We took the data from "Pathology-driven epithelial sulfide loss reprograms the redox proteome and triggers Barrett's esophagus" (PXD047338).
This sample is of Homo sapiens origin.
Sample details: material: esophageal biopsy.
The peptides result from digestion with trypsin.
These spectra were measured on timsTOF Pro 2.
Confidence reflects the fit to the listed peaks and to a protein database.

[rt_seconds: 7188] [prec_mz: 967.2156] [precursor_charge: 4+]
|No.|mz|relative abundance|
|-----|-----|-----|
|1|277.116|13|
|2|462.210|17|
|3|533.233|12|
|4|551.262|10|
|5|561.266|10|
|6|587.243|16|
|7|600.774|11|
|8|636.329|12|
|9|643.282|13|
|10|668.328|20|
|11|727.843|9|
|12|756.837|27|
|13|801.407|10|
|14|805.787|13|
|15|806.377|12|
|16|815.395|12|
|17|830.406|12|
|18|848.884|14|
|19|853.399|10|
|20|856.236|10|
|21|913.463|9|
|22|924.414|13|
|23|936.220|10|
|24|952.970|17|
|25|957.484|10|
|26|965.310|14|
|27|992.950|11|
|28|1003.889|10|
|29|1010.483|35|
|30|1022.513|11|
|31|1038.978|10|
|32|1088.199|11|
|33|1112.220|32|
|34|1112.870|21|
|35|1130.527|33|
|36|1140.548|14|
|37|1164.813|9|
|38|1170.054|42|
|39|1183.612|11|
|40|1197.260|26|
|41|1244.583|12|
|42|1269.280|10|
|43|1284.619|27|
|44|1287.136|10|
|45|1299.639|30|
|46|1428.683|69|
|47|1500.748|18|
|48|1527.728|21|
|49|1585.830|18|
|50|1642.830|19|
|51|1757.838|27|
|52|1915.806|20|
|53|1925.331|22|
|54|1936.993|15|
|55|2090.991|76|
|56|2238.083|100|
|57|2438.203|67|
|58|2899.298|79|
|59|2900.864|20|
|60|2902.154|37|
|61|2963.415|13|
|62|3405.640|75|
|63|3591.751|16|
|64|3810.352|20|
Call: FENAAAGNKPEAVEVTFADFDGVLYHISNPNGDKTK
Assignment confidence: high, 90%
Chemical formula: C172H257N45O57
Bonds covered: 14 of 35
Order taken from the database: F1-E2, N3-A5, G7-K9, P10-A12, F20-D21, V23-K36
Assigned peaks:
b(2)	277.116
b(5)	533.233
b(6)-NH3	587.243
b(12)++	600.774
b(7)-H2O	643.282
b(16)-NH3++	806.377
y(17)++	952.970
y(18)++	1010.483
y(30)+++	1088.199
y(21)++	1170.054
y(34)+++	1197.260
b(13)	1299.639
b(14)	1428.683
b(15)	1527.728
y(14)	1585.830
y(15)	1642.830
b(17)-H2O	1757.838
y(19)	2090.991
y(20)	2238.083
y(22)	2438.203
y(27)	2963.415